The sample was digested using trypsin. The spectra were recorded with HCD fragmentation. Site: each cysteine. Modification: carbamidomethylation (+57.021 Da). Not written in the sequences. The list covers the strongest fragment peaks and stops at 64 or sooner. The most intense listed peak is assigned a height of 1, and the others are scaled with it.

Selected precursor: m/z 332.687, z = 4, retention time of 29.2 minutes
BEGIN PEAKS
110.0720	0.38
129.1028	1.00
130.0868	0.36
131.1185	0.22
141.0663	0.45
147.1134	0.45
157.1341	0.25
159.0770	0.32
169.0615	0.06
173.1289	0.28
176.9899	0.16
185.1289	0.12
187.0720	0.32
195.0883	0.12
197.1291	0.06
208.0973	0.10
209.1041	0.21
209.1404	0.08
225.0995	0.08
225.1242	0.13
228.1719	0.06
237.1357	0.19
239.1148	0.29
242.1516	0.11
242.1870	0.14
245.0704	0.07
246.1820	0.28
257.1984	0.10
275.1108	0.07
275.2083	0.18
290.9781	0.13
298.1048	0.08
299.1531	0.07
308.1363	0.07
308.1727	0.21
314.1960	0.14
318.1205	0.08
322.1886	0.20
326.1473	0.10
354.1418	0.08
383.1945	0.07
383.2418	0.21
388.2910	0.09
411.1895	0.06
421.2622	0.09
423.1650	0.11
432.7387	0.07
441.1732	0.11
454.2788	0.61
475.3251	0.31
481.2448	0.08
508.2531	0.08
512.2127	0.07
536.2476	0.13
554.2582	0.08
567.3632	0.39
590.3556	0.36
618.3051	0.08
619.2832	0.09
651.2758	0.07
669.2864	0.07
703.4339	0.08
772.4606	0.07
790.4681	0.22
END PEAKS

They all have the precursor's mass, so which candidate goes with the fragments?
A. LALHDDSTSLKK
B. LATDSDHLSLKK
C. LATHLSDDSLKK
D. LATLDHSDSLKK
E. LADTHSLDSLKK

LADTHSLDSLKK, option E.

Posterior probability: 99%
Labelled peaks:
* 110.07 = imm H
* 129.10 = y(1)-H2O+
* 130.09 = y(1)-NH3+
* 147.11 = y(1)+
* 157.13 = a(2)+
* 185.13 = b(2)+
* 257.20 = y(2)-H2O+
* 275.21 = y(2)+
* 308.14 = int(THS-H2O)
* 326.15 = int(THS)
* 354.14 = int(DTH)
* 383.19 = b(4)-H2O+
* 388.29 = y(3)+
* 441.17 = int(DTHS)
* 475.33 = y(4)+
* 590.36 = y(5)+
* 703.43 = y(6)+
* 772.46 = y(7)-H2O+
* 790.47 = y(7)+